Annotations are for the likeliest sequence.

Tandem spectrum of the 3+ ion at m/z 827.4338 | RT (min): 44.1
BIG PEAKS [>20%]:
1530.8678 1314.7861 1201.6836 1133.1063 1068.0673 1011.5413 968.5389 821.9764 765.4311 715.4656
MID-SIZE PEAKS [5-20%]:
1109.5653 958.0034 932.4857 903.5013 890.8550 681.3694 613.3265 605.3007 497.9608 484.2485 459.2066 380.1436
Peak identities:
1201.68  y10
1314.79  y11 +I
765.43  y13++ +SQ
821.98  y14++ +L
903.50  y15++ +Y
1011.54  y17++ +SE
1068.07  y18++ +I
459.21  b4
380.14  internal-SEY
Candidates, best first: {"SEEISEYLSQITNLKEEIINK": "90%"}
Mass error: +4.1 ppm
Cleavages seen: 7 of 20
Observed mass: 2479.280 Da
Stretches of unproven order: S1-E3, S5-E6, S9-Q10, T12-K21

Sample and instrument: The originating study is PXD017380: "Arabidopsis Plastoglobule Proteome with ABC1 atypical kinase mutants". The specimen is from Arabidopsis thaliana. Experimental condition: strain: Col-0; time: 2.5 weeks growth; medium: soil, 16 hour photoperiod. Digestion was done with trypsin. Mass spectrometer used: Q Exactive.